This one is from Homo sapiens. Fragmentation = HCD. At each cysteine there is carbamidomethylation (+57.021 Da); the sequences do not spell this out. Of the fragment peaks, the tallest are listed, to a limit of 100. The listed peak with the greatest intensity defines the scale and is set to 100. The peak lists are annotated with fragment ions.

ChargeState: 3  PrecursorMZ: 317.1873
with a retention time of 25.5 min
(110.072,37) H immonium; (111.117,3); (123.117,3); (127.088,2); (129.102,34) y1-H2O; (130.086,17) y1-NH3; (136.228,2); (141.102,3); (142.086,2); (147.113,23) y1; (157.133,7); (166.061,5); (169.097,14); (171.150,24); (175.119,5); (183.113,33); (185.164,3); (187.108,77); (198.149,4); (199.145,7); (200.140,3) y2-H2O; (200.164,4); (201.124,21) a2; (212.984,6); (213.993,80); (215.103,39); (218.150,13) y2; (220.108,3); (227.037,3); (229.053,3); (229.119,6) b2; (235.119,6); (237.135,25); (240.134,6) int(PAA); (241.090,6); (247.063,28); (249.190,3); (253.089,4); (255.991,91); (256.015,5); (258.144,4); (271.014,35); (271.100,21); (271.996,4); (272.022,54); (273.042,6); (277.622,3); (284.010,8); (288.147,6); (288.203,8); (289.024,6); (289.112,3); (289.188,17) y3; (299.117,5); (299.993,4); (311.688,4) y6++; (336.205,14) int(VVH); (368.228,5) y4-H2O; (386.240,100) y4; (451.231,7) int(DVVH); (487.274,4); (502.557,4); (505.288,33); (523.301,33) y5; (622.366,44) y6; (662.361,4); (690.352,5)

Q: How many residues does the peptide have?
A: A total of 9 residues.

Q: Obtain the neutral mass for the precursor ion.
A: 948.540 Da, i.e. (m/z − 1.00728) × 3.

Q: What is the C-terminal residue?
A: Lysine (K).

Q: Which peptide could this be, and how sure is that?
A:
  LDVVHPAAK (very high)

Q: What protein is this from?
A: T-complex protein 1 subunit eta (CCT7, Q99832), residues 69 to 77.